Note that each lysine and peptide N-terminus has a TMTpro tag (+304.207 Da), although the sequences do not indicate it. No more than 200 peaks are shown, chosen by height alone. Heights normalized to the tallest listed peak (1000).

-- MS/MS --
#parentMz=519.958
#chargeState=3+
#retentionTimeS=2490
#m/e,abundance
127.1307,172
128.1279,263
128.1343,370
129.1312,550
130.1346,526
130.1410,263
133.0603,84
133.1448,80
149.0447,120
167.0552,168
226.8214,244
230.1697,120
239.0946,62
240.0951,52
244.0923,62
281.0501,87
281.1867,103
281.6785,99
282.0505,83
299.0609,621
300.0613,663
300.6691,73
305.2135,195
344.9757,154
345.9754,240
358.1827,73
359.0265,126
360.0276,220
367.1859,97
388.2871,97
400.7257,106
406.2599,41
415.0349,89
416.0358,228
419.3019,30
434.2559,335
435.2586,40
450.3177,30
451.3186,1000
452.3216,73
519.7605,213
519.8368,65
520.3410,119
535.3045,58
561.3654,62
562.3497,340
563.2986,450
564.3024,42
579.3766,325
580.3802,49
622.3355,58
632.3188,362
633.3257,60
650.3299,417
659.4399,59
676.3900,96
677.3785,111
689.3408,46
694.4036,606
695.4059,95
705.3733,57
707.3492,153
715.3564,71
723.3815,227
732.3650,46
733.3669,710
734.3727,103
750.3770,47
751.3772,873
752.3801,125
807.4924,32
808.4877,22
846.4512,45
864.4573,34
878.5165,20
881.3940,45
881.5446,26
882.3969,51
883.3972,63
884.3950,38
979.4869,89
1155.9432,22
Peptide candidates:
- EESTIDQK - 0.99
Elemental formula: C54[13C]14H114N12[15N]4O24; Monoisotopic mass: 1556.8543 Da; Matched intensity: 65%; Cleavages seen: 7 of 7; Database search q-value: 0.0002; Protein match: Lipoprotein (Bd0415, Q6MQP5); Neutral mass: 1556.852 Da; Order not shown by the fragments: none
Assigned peaks: 451.3186 y1; 579.3766 y2; 694.4036 y3; 807.4924 y4; 434.2559 b1; 563.2986 b2; 650.3299 b3; 751.3772 b4; 864.4573 b5; 979.4869 b6; 561.3654 y2-H2O; 562.3497 y2-NH3; 281.6785 y2-NH3^2+; 676.3900 y3-H2O; 677.3785 y3-NH3; 632.3188 b3-H2O; 733.3669 b4-H2O; 846.4512 b5-H2O; 406.2599 a1; 535.3045 a2; 622.3355 a3; 723.3815 a4; 244.0923 DQ internal; 305.2135 tag ion; 127.1307 reporter; 128.1279 reporter; 128.1343 reporter; 129.1312 reporter; 130.1346 reporter; 130.1410 reporter; 133.1448 reporter; 435.2586 b1 isotope; 452.3216 y1 isotope; 564.3024 b2 isotope; 580.3802 y2 isotope; 633.3257 b3-H2O isotope; 695.4059 y3 isotope; 734.3727 b4-H2O isotope; 752.3801 b4 isotope

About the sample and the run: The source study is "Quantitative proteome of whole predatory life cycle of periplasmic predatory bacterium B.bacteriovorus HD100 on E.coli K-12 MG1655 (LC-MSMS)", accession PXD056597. The specimen is from Bdellovibrio bacteriovorus HD100. The sample: strain: HD100 and K-12 MG1655; material: cell pellet; genotype: wild type; medium: Ca/HEPES buffer. The digestion used trypsin. Note that the instrument was Orbitrap Fusion Lumos.